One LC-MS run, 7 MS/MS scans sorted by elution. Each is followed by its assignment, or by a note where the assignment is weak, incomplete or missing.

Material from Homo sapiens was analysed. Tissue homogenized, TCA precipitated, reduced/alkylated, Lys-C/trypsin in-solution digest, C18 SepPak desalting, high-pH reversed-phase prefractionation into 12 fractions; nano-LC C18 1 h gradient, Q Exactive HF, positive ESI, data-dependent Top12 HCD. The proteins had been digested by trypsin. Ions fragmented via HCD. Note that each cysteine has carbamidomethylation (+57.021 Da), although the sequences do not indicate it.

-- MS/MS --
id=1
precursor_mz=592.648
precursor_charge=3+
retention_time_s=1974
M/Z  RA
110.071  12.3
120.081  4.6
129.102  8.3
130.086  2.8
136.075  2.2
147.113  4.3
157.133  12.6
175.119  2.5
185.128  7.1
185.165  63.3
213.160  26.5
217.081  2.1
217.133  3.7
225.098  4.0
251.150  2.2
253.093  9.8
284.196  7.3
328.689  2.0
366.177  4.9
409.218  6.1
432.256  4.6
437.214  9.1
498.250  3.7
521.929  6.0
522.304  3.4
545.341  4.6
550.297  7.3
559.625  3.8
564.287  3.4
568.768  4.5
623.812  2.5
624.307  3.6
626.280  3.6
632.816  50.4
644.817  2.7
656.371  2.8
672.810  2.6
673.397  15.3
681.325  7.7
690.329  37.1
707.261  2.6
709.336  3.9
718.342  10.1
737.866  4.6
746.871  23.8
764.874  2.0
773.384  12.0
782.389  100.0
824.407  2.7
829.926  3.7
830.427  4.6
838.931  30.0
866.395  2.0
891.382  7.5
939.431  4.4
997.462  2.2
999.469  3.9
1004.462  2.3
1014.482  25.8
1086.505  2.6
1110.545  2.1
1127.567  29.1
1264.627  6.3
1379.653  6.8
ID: VLAIDHLN(-17.03)EDQLREK, 70%
Observed mass: 1774.922 Da
Assigned peaks:
| m/z | ion |
|---|---|
| 147.113 | y1 |
| 432.256 | y3 |
| 545.341 | y4 |
| 673.397 | y5 |
| 1014.482 | y8 |
| 1127.567 | y9 |
| 564.287 | y9++ |
| 1264.627 | y10 |
| 632.816 | y10++ |
| 1379.653 | y11 |
| 690.329 | y11++ |
| 746.871 | y12++ |
| 498.250 | y12+++ |
| 782.389 | y13++ |
| 521.929 | y13+++ |
| 838.931 | y14++ |
| 559.625 | y14+++ |
| 213.160 | b2 |
| 284.196 | b3 |
| 129.102 | y1-H2O |
| 130.086 | y1-NH3 |
| 656.371 | y5-NH3 |
| 328.689 | y5-NH3++ |
| 997.462 | y8-NH3 |
| 1110.545 | y9-NH3 |
| 623.812 | y10-H2O++ |
| 624.307 | y10-NH3++ |
| 681.325 | y11-H2O++ |
| 737.866 | y12-H2O++ |
| 773.384 | y13-H2O++ |
| 829.926 | y14-H2O++ |
| 830.427 | y14-NH3++ |
| 1086.505 | b10-NH3 |
| 185.165 | a2 |
| 157.133 | int LA-CO |
| 185.128 | int LA |
| 225.098 | int DH-CO |
| 251.150 | int HL |
| 253.093 | int DH |
| 366.177 | int IDH |
| 437.214 | int AIDH |
| 110.071 | imm H |

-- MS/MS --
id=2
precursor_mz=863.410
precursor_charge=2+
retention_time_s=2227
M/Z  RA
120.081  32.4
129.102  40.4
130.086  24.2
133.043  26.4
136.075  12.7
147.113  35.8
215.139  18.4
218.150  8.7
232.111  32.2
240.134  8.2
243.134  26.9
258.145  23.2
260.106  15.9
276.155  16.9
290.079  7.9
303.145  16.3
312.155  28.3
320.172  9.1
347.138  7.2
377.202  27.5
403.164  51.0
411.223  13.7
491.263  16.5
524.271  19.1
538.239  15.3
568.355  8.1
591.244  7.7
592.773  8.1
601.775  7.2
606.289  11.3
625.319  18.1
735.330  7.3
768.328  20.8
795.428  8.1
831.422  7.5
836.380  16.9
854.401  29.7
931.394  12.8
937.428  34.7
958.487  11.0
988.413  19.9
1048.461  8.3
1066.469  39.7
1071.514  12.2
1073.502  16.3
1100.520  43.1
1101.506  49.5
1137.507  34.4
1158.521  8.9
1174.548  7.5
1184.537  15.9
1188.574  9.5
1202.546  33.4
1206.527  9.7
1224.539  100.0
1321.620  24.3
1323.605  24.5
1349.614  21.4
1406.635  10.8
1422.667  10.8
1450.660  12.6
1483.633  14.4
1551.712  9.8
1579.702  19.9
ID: YRW(+31.99)TEYGLTFTEK, 90%
Modifications: dioxidation on W3
Observed mass: 1724.805 Da
Assigned peaks:
| m/z | ion |
|---|---|
| 147.113 | y1 |
| 276.155 | y2 |
| 377.202 | y3 |
| 524.271 | y4 |
| 625.319 | y5 |
| 795.428 | y7 |
| 958.487 | y8 |
| 1188.574 | y10 |
| 1406.635 | y11 |
| 320.172 | b2 |
| 538.239 | b3 |
| 768.328 | b5 |
| 931.394 | b6 |
| 988.413 | b7 |
| 1101.506 | b8 |
| 1202.546 | b9 |
| 601.775 | b9++ |
| 1349.614 | b10 |
| 1450.660 | b11 |
| 1579.702 | b12 |
| 129.102 | y1-H2O |
| 130.086 | y1-NH3 |
| 258.145 | y2-H2O |
| 303.145 | b2-NH3 |
| 1184.537 | b9-H2O |
| 592.773 | b9-H2O++ |
| 1073.502 | a8 |
| 1174.548 | a9 |
| 1321.620 | a10 |
| 1422.667 | a11 |
| 1551.712 | a12 |
| 854.401 | parent-H2O++ |
| 215.139 | int LT |
| 120.081 | imm F |
| 136.075 | imm Y |

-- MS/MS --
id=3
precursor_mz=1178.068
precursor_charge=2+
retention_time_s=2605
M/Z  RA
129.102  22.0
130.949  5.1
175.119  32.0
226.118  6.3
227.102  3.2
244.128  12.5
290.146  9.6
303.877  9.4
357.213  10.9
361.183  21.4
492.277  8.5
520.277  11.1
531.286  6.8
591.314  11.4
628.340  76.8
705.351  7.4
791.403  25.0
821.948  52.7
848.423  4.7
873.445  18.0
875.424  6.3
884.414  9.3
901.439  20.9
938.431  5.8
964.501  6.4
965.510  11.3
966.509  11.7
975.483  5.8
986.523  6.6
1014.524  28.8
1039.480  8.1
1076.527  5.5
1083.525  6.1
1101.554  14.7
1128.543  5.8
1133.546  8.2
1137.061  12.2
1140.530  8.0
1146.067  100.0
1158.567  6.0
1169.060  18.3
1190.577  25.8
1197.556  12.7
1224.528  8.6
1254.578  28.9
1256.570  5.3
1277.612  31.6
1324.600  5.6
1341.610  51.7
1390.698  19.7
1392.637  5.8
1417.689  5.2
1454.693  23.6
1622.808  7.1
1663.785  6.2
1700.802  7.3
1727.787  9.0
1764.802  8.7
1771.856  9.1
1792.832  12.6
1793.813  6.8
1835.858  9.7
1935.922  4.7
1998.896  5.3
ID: KDLYANN(-17.03)VLSGGTTM(+15.99)YPGIADR, 65% or KDLYAN(-17.03)NVLSGGTTM(+15.99)YPGIADR, 10%
Observed mass: 2354.121 Da
Assigned peaks under the best match:
| m/z | ion |
|---|---|
| 175.119 | y1 |
| 290.146 | y2 |
| 361.183 | y3 |
| 531.286 | y5 |
| 628.340 | y6 |
| 791.403 | y7 |
| 938.431 | y8 |
| 1039.480 | y9 |
| 1140.530 | y10 |
| 1197.556 | y11 |
| 1254.578 | y12 |
| 1341.610 | y13 |
| 1454.693 | y14 |
| 1764.802 | y17 |
| 1835.858 | y18 |
| 1998.896 | y19 |
| 244.128 | b2 |
| 357.213 | b3 |
| 520.277 | b4 |
| 591.314 | b5 |
| 705.351 | b6 |
| 901.439 | b8 |
| 1014.524 | b9 |
| 1101.554 | b10 |
| 1158.567 | b11 |
| 1417.689 | b14 |
| 1727.787 | b16 |
| 975.483 | y9-CH4SO |
| 1190.577 | y12-CH4SO |
| 1277.612 | y13-CH4SO |
| 1390.698 | y14-CH4SO |
| 1771.856 | y18-CH4SO |
| 226.118 | b2-H2O |
| 227.102 | b2-NH3 |
| 884.414 | b8-NH3 |
| 1663.785 | b16-CH4SO |
| 492.277 | a4 |
| 873.445 | a8 |
| 986.523 | a9 |
| 1146.067 | parent-CH4SO++ |
| 1169.060 | parent-H2O++ |

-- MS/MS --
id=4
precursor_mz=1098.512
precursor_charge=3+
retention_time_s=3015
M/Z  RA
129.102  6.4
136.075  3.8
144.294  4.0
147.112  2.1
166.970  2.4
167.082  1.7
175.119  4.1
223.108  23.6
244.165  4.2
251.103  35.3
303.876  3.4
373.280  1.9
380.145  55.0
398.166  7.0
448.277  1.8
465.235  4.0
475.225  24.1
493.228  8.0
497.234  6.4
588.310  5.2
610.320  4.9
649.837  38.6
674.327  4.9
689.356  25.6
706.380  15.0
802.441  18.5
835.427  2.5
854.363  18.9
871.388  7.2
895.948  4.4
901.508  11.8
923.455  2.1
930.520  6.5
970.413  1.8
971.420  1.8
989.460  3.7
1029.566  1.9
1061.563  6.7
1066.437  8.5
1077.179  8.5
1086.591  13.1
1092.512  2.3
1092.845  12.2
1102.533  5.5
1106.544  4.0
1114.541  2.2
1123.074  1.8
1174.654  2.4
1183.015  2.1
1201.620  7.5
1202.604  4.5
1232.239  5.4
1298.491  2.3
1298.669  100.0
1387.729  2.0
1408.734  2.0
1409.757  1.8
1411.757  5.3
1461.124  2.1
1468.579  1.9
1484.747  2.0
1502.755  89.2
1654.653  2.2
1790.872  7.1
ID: Q(-17.03)REEQAEPDGTEDADKSAYLM(+15.99)GLNSADLLK, 15% or QREEQ(-17.03)AEPDGTEDADKSAYLM(+15.99)GLNSADLLK, 15%
Observed mass: 3292.514 Da
Assigned peaks under the best match:
| m/z | ion |
|---|---|
| 147.112 | y1 |
| 373.280 | y3 |
| 930.520 | y9 |
| 1114.541 | y21++ |
| 854.363 | b7 |
| 1066.437 | b9 |
| 1468.579 | b13 |
| 1654.653 | b15 |
| 1461.124 | b27++ |
| 129.102 | y1-H2O |
| 1077.179 | parent-CH4SO+++ |
| 1092.512 | parent-H2O+++ |
| 1092.845 | parent-NH3+++ |
| 136.075 | imm Y |

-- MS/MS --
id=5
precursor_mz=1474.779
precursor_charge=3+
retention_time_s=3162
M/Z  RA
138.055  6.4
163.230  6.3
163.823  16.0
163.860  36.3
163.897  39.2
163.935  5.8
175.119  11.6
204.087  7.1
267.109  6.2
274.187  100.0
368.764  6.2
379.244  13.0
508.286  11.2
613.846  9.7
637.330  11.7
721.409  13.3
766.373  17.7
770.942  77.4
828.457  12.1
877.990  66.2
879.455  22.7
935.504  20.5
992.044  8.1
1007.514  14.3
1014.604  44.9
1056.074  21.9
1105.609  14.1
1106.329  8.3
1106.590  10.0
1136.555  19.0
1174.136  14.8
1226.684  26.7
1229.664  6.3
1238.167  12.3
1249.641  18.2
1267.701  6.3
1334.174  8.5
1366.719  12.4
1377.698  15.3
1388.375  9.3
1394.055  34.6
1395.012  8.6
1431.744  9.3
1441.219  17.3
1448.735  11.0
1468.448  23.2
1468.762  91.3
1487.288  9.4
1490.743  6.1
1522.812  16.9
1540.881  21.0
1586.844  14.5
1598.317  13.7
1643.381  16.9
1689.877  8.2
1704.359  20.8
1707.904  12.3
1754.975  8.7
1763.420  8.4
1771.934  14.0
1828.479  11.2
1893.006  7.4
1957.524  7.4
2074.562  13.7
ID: KLHEEEIQELQAQIQEQHVQIDVDVSKPDLTAALRDVR with an M+1 precursor, 99%
Modifications: none
Observed mass: 4421.315 Da (M+1 peak)
Assigned peaks:
| m/z | ion |
|---|---|
| 175.119 | y1 |
| 274.187 | y2 |
| 1014.604 | y9 |
| 1226.684 | y11 |
| 613.846 | y11++ |
| 721.409 | y13++ |
| 1540.881 | y14 |
| 770.942 | y14++ |
| 828.457 | y15++ |
| 1754.975 | y16 |
| 877.990 | y16++ |
| 935.504 | y17++ |
| 992.044 | y18++ |
| 1056.074 | y19++ |
| 1105.609 | y20++ |
| 1174.136 | y21++ |
| 1238.167 | y22++ |
| 1366.719 | y24++ |
| 1487.288 | y26++ |
| 1522.812 | y27++ |
| 1586.844 | y28++ |
| 1643.381 | y29++ |
| 1707.904 | y30++ |
| 1771.934 | y31++ |
| 1828.479 | y32++ |
| 1893.006 | y33++ |
| 1957.524 | y34++ |
| 1394.055 | y36+++ |
| 1431.744 | y37+++ |
| 379.244 | b3 |
| 508.286 | b4 |
| 637.330 | b5 |
| 766.373 | b6 |
| 879.455 | b7 |
| 1007.514 | b8 |
| 1136.555 | b9 |
| 1249.641 | b10 |
| 1377.698 | b11 |
| 1448.735 | b12 |
| 1689.877 | b14 |
| 1334.174 | b22++ |
| 1441.219 | b24++ |
| 1490.743 | b25++ |
| 1598.317 | b27++ |
| 1704.359 | b29++ |
| 2074.562 | b36++ |
| 1229.664 | y22-NH3++ |
| 1763.420 | y31-NH3++ |
| 1468.448 | parent-H2O+++ |
| 1468.762 | parent-NH3+++ |
| 267.109 | int HE |

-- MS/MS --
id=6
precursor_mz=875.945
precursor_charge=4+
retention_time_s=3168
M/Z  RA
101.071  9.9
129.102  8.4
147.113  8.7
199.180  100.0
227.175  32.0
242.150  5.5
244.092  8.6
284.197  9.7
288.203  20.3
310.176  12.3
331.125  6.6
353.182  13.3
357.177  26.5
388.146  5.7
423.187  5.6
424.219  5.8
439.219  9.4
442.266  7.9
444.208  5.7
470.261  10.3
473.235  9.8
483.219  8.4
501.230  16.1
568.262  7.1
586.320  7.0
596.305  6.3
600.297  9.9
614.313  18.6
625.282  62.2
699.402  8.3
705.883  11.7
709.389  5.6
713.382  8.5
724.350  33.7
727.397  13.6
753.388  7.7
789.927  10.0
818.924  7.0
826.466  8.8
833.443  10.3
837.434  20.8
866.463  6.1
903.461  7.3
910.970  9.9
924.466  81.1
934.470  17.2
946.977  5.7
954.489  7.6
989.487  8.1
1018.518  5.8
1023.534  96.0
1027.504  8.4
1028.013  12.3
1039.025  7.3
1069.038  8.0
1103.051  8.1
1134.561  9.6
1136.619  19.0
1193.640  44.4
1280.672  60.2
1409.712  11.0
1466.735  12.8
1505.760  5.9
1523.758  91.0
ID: ELQAQLQEQQVQVEM(+15.99)DMSKPDLTAALRDIR with an M+1 precursor, 30% or ELQAQLQEQQVQVEMDM(+15.99)SKPDLTAALRDIR with an M+1 precursor, 30%
Observed mass: 3499.751 Da (M+1 peak)
Assigned peaks under the best match:
| m/z | ion |
|---|---|
| 288.203 | y2 |
| 989.487 | y17++ |
| 1039.025 | y18++ |
| 1103.051 | y19++ |
| 353.182 | b3-H2O |
| 424.219 | b4-H2O |
| 1505.760 | b13-NH3 |
| 101.071 | imm Q |

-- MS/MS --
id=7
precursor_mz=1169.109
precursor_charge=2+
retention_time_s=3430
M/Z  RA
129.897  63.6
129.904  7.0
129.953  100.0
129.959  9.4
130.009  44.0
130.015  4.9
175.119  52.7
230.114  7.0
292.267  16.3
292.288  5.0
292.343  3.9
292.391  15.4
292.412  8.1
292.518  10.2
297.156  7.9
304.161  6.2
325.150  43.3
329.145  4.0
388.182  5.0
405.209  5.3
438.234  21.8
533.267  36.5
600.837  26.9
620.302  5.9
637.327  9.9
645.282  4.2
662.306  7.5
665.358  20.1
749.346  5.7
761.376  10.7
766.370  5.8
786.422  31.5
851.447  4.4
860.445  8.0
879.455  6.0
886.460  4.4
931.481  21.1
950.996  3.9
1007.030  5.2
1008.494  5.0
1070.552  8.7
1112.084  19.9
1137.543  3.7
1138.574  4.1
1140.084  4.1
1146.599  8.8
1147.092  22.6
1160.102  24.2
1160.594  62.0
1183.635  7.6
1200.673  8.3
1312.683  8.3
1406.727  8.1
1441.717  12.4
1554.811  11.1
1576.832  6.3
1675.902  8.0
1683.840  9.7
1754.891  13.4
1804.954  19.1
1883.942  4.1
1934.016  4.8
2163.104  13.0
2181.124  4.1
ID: NN(-17.03)LLQAELEELRAVVEQTER, 65% or N(-17.03)NLLQAELEELRAVVEQTER, 10%
Observed mass: 2336.203 Da
Assigned peaks under the best match:
| m/z | ion |
|---|---|
| 175.119 | y1 |
| 304.161 | y2 |
| 405.209 | y3 |
| 533.267 | y4 |
| 662.306 | y5 |
| 761.376 | y6 |
| 860.445 | y7 |
| 931.481 | y8 |
| 1200.673 | y10 |
| 600.837 | y10++ |
| 665.358 | y11++ |
| 786.422 | y13++ |
| 886.460 | y15++ |
| 1007.030 | y17++ |
| 1112.084 | y19++ |
| 325.150 | b3 |
| 438.234 | b4 |
| 637.327 | b6 |
| 766.370 | b7 |
| 879.455 | b8 |
| 1008.494 | b9 |
| 1137.543 | b10 |
| 1406.727 | b12 |
| 1576.832 | b14 |
| 1675.902 | b15 |
| 1804.954 | b16 |
| 2163.104 | b19 |
| 388.182 | y3-NH3 |
| 645.282 | y5-NH3 |
| 1070.552 | y9-NH3 |
| 1183.635 | y10-NH3 |
| 1312.683 | y11-NH3 |
| 1441.717 | y12-NH3 |
| 1554.811 | y13-NH3 |
| 1683.840 | y14-NH3 |
| 1754.891 | y15-NH3 |
| 620.302 | b6-NH3 |
| 749.346 | b7-NH3 |
| 297.156 | a3 |
| 1160.102 | parent-H2O++ |
| 1160.594 | parent-NH3++ |
| 230.114 | int QT |
| 329.145 | int QAE |